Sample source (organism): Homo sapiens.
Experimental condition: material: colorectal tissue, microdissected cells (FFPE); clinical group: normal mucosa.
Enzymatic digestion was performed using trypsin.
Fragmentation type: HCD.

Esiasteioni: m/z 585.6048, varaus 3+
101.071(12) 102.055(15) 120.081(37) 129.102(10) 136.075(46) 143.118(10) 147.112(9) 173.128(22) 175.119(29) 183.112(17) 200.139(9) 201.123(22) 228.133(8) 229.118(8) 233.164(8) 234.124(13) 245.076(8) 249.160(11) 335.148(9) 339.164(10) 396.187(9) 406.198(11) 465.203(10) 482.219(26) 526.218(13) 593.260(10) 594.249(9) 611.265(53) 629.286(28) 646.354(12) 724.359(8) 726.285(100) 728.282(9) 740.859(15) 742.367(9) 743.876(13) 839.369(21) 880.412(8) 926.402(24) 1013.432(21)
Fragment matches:
y1: 175.119
y2: 335.148
y3: 482.219
y4: 611.265
y5: 726.285
y6: 839.369
y7: 926.402
y8: 1013.432
b2: 228.133
b6: 629.286
b7: 742.367
b3-NH3: 339.164
b4-NH3: 396.187
b7-H2O: 724.359
a1: 101.071
a2: 200.139
internal IS-CO: 173.128
internal IS-H2O: 183.112
internal IS: 201.123
internal ID: 229.118
internal DE: 245.076
imm. E: 102.055
imm. F: 120.081
Potential peptides: {"QVQGSEISSIDEFC[Carbamidomethyl]R": "99%"}
Mods: carbamidomethylation on C14
Chemical formula: C72H115N21O28S
Calculated monoisotopic mass: 1753.7941 Da
Mass error: -0.9 ppm
Bond coverage: 10 of 14
Organism: Homo sapiens
Measured neutral mass: 1753.793 Da
Residues whose order the peaks leave open: Q1-V2, Q3-E6